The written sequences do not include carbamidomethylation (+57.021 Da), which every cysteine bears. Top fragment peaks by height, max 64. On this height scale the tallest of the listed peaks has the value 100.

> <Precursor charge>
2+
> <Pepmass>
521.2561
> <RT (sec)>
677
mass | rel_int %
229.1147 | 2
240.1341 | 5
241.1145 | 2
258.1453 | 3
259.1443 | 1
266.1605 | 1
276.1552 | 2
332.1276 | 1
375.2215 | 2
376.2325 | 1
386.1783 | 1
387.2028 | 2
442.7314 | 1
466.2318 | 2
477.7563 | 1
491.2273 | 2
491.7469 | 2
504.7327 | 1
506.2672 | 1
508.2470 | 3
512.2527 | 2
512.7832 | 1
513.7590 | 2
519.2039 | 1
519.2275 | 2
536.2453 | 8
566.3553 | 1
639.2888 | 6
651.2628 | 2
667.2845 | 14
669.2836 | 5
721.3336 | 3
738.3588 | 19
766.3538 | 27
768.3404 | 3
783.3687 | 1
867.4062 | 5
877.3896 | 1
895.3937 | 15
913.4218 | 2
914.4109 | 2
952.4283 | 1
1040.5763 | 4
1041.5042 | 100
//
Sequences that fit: {"RSYEMVEK": 0.98}
Calculated mass: 1040.4961 Da; Explained intensity: 78%; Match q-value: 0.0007; Neutral mass: 1040.498 Da; Order taken from the database: R1-E4
Explained peaks:
m/z 258.1453: y2-H2O
m/z 276.1552: y2
m/z 375.2215: y3
m/z 506.2672: y4
m/z 508.2470: a4
m/z 512.2527: precursor-H2O++
m/z 536.2453: b4
m/z 639.2888: a5
m/z 667.2845: b5
m/z 738.3588: a6
m/z 766.3538: b6
m/z 867.4062: a7
m/z 877.3896: b7-H2O
m/z 895.3937: b7
m/z 1041.5042: precursor

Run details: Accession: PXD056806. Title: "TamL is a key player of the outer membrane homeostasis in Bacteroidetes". The sample comes from Flavobacterium johnsoniae. Experimental condition: medium: CYE medium. Proteolysis was carried out with trypsin. MS used: timsTOF Pro.